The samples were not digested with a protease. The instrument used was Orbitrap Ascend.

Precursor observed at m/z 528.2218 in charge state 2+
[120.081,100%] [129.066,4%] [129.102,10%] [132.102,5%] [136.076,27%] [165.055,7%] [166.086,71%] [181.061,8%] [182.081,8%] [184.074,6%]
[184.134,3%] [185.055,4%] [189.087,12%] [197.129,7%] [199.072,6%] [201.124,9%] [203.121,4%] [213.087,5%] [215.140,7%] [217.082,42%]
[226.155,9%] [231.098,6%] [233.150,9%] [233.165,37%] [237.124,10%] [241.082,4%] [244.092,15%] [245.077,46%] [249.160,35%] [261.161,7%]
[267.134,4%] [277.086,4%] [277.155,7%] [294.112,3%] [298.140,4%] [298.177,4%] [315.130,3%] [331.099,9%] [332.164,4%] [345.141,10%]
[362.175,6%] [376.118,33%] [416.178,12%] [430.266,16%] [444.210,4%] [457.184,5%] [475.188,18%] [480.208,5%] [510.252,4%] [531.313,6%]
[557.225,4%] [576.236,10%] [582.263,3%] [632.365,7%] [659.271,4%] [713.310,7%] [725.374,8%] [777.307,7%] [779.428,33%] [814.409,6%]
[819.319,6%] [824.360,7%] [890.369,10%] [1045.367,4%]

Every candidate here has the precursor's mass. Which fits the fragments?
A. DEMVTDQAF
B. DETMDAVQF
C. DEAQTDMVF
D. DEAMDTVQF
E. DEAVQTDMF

(A)

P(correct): 99%
Annotated peaks: immonium F at 120.081; y1 at 166.086; b2 at 245.077; a2 at 217.082; b3 at 376.118; b4 at 475.188; DQ internal at 244.092; TDQA internal at 416.178; TDQ internal at 345.141; y2 at 237.124; b5 at 576.236; VT internal at 201.124; b7 at 819.319; y4 at 480.208; MVT internal at 332.164; VTDQ internal at 444.210; DQA internal at 315.130